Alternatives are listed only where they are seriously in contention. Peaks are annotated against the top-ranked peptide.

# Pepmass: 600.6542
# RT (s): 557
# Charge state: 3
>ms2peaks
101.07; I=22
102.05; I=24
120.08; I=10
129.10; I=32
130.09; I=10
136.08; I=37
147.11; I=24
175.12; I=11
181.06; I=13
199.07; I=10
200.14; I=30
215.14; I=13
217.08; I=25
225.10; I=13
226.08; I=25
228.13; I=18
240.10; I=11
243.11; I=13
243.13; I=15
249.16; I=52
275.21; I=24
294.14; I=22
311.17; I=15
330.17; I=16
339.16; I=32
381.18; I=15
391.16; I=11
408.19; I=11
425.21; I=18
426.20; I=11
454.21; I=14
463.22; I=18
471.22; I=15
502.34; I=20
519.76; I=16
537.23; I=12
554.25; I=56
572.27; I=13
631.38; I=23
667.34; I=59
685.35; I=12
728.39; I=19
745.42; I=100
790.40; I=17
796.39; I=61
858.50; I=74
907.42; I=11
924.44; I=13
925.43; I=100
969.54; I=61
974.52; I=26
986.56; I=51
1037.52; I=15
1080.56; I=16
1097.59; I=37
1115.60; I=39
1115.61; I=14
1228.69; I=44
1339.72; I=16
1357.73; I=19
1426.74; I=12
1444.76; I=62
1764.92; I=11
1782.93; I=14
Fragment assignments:
147.11 y1
275.21 y2
502.34 y4
631.38 y5
745.42 y6
858.50 y7
986.56 y8
1115.61 y9
1228.69 y10
1357.73 y11
1444.76 y12
243.11 b2
572.27 b5
685.35 b6
129.10 y1-18
130.09 y1-17
728.39 y6-17
969.54 y8-17
1097.59 y9-18
1339.72 y11-18
1426.74 y12-18
225.10 b2-18
226.08 b2-17
339.16 b3-17
425.21 b4-18
426.20 b4-17
554.25 b5-18
667.34 b6-18
796.39 b7-18
924.44 b8-18
1037.52 b9-18
101.07 a1
199.07 int SE-18
200.14 int NL-28
215.14 int EL-28
217.08 int SE
228.13 int NL
243.13 int EL
330.17 int LSE
471.22 int LNEN
102.05 E immonium
Likeliest peptide: QNLSELEQLNENLKK
Estimated confidence: 0.99
Share of listed intensity explained: 70%
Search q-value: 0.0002
Order taken from the database: Q1-N2, N12-L13

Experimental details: enzyme=trypsin. The instrument used was Orbitrap Fusion Lumos.